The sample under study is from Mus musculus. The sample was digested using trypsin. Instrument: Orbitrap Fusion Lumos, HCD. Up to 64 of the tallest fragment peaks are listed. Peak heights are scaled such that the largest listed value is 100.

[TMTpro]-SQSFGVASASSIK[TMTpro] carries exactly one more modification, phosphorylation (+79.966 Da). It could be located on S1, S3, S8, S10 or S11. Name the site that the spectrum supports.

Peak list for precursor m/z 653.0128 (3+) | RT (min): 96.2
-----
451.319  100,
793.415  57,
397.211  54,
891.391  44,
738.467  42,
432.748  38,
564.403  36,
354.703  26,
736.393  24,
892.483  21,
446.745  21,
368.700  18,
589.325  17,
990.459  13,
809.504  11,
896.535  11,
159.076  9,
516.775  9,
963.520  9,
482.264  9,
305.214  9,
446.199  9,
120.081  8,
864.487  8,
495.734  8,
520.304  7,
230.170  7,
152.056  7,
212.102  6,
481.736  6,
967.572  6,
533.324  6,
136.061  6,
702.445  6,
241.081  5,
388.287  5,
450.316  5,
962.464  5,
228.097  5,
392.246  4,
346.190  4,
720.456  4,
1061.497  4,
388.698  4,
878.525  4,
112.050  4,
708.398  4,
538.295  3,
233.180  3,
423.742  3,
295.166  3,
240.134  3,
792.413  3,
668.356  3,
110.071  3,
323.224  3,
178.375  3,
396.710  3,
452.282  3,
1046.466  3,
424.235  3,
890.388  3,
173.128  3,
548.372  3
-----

Localized to S3: [TMTpro]-SQS[Phospho]FGVASASSIK[TMTpro]. When tested against b1 at 392.246 and b2 at 520.304, the placement at S3 holds and the placement at S1 does not. A fit to b5 at 891.391, y6 at 896.535 and b6 at 990.459 is obtained with S3 and not with S8. When tested against y4 at 738.467, b5 at 891.391 and b6 at 990.459, the placement at S3 holds and the placement at S10 does not.

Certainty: 99%
Marked peaks:
- 120.081: imm(F)
- 159.076: internal AS
- 305.214: whole tag
- 392.246: b1
- 451.319: y1
- 520.304: b2
- 564.403: y2
- 589.325: b3-H3PO4
- 720.456: y4-H2O
- 736.393: b4-H3PO4
- 738.467: y4
- 793.415: b5-H3PO4
- 809.504: y5
- 878.525: y6-H2O
- 891.391: b5
- 892.483: b6-H3PO4
- 896.535: y6
- 962.464: a6
- 963.520: b7-H3PO4
- 967.572: y7
- 990.459: b6
- 1061.497: b7